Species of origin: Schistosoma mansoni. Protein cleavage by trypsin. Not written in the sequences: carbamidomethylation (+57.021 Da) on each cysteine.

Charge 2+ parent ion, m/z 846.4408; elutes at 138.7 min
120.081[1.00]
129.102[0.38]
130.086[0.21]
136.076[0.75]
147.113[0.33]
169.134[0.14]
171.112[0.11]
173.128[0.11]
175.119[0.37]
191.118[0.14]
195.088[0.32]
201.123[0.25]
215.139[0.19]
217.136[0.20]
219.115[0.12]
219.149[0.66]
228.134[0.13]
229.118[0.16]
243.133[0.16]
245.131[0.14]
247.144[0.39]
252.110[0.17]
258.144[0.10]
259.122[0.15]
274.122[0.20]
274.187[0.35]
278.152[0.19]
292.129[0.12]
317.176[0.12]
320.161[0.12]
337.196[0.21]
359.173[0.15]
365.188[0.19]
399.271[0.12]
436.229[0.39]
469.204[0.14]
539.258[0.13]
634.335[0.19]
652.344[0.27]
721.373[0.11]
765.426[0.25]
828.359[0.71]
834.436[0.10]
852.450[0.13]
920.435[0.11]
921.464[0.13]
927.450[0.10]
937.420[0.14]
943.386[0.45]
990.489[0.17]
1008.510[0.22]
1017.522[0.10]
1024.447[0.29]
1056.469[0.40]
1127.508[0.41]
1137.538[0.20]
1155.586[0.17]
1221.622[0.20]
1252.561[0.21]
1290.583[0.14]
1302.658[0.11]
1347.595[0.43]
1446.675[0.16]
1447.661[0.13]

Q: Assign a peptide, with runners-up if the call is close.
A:
1) HGGISSILSSSFQIMK (prob. 99%)

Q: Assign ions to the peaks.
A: 120.081 = imm F; 129.102 = y1-H2O; 130.086 = y1-NH3; 147.113 = y1; 195.088 = b2; 228.134 = internal-GGI; 252.110 = b3; 258.144 = internal-GIS; 278.152 = y2; 337.196 = a4; 365.188 = b4; 539.258 = b6; 634.335 = b7-H2O; 652.344 = b7; 765.426 = b8; 834.436 = b9-H2O; 852.450 = b9; 921.464 = b10-H2O; 927.450 = y8; 1008.510 = b11-H2O; 1155.586 = b12-H2O
Probably mixed in: GLTGLDLSSCTEWVR, 2+, precursor 847.41. Ions: 171.112 = b2; 175.119 = y1; 274.187 = y2; 937.420 = y7; 1024.447 = y8; 1137.538 = y9; 1252.561 = y10